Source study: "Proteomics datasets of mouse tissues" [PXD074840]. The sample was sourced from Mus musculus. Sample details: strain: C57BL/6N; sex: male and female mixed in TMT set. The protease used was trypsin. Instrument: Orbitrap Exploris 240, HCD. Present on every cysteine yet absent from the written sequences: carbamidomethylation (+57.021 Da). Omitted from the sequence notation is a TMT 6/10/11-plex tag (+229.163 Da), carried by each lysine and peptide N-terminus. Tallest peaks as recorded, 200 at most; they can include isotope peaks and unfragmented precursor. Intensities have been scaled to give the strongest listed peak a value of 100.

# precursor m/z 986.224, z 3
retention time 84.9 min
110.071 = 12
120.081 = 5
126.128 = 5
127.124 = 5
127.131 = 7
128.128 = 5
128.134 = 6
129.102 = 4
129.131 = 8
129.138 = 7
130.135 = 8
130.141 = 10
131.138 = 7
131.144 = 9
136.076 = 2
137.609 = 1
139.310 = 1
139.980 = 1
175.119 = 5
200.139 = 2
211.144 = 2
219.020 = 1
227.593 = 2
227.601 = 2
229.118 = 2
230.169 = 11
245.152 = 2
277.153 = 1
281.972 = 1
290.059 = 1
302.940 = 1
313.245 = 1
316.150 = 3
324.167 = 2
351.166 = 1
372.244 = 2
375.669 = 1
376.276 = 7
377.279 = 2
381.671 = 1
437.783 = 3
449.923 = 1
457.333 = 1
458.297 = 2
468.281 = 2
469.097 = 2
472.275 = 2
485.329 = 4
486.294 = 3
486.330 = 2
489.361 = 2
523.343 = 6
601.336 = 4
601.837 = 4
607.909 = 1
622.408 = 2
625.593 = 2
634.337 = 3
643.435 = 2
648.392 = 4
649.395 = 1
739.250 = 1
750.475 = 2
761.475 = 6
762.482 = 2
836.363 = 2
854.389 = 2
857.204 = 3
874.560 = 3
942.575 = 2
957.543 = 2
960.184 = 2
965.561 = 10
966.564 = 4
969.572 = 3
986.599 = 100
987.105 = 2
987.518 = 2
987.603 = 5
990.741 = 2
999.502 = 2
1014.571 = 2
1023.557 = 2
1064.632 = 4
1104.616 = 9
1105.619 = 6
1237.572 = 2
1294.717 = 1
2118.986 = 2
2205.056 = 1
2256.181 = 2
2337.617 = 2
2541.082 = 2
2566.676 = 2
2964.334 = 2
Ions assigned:
- 376.276: y1
- 523.343: y2
- 622.408: y3
- 750.475: y4
- 965.561: y6
- 1064.632: y7
- 372.244: b2
- 485.329: b3
- 648.392: b4
- 761.475: b5
- 874.560: b6
- 1104.616: b8
- 457.333: a3
- 211.144: internal PL
- 229.118: internal LD
- 277.153: internal IY
- 324.167: internal HVS
- 110.071: immonium H
- 120.081: immonium F
- 136.076: immonium Y
- 230.169: whole tag
- 126.128: tag reporter
- 127.124: tag reporter
- 127.131: tag reporter
- 128.128: tag reporter
- 128.134: tag reporter
- 129.131: tag reporter
- 129.138: tag reporter
- 130.135: tag reporter
- 130.141: tag reporter
- 131.138: tag reporter
- 131.144: tag reporter
- 377.279: y1 M+1
- 486.330: b3 M+1
- 649.395: b4 M+1
- 762.482: b5 M+1
- 966.564: y6 M+1
- 1105.619: b8 M+1
Proposed peptide: AAIYLLDDPLAALDAHVSQQVFK
Certainty: firm, 99%
Modified residues: only the fixed ones | Calculated mass: 2955.6475 Da | Matched intensity: 47% | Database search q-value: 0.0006 | Protein: ATP-binding cassette sub-family C member 6 (Abcc6, Q9R1S7) | Position in protein: 769-791 | Protein's organism: Mus musculus